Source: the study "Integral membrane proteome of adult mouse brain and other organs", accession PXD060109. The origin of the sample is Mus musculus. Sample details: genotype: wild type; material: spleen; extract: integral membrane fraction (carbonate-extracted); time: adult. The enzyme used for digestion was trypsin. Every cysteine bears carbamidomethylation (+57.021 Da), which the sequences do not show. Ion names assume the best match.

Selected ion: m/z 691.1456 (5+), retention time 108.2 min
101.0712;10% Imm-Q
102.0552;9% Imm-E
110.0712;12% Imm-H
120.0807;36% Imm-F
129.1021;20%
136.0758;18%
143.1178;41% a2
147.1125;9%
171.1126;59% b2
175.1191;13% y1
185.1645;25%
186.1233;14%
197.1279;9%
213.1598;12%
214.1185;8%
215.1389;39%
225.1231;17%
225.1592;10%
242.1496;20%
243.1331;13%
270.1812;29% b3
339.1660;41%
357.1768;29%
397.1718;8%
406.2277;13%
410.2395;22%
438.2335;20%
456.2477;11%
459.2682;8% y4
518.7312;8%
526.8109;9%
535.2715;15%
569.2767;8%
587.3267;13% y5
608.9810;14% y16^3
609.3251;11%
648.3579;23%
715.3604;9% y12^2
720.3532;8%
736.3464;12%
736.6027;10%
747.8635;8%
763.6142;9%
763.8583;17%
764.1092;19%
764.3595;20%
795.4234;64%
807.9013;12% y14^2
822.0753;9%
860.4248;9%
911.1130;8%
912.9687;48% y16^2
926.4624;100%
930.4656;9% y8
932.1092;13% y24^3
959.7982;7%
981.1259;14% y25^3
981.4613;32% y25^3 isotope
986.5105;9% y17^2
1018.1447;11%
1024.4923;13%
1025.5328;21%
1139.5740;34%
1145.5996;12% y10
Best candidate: VAVIQFSEDSKM(ox)EFPLNAHFSKDEVQNAVR
Match probability: 90%
Other candidates: none in contention
Monoisotopic mass: 3450.6878 Da | Explained intensity: 33% | Backbone bonds with an ion: 13 of 29 | Organism: Mus musculus
Another precursor seems to contribute: ELNVMFIETSAK/2 at m/z 691.36, with y1 147.11, b2 243.13, b3 357.18, y4 406.23, b4 456.25, y5 535.27, y6 648.36, y7 795.42, y8 926.46, y9 1025.53, y10 1139.57